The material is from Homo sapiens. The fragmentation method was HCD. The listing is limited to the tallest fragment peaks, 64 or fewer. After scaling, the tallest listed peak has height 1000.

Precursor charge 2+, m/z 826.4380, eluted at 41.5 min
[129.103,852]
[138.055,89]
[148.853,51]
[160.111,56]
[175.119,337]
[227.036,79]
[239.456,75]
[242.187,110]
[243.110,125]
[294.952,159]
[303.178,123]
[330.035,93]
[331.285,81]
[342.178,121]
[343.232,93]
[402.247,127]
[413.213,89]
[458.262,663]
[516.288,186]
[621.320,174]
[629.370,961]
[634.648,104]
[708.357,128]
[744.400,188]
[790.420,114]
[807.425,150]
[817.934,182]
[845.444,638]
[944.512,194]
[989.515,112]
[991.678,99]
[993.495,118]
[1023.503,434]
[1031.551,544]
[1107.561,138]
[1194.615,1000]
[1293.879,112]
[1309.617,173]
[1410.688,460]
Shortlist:
1. KLTN[Deamidated]YSVTDLNVQR: 99%
Formula: C71H118N20O25
Calculated monoisotopic mass: 1650.8577 Da
Precursor mass error: +2.3 ppm
Matched intensity: 73%
Residues the ladder does not order: K1-L2
Peak identities:
[129.103,852] unassigned
[138.055,89] unassigned
[148.853,51] unassigned
[160.111,56] unassigned
[175.119,337] y1
[227.036,79] unassigned
[239.456,75] unassigned
[242.187,110] b2
[243.110,125] unassigned
[294.952,159] unassigned
[303.178,123] y2
[330.035,93] unassigned
[331.285,81] unassigned
[342.178,121] internal NVQ
[343.232,93] b3
[402.247,127] y3
[413.213,89] unassigned
[458.262,663] b4
[516.288,186] y4
[621.320,174] b5
[629.370,961] y5
[634.648,104] unassigned
[708.357,128] b6
[744.400,188] y6
[790.420,114] unassigned
[807.425,150] b7
[817.934,182] prec-NH3++
[845.444,638] y7
[944.512,194] y8
[989.515,112] unassigned
[991.678,99] unassigned
[993.495,118] unassigned
[1023.503,434] b9
[1031.551,544] y9
[1107.561,138] unassigned
[1194.615,1000] y10
[1293.879,112] unassigned
[1309.617,173] y11
[1410.688,460] y12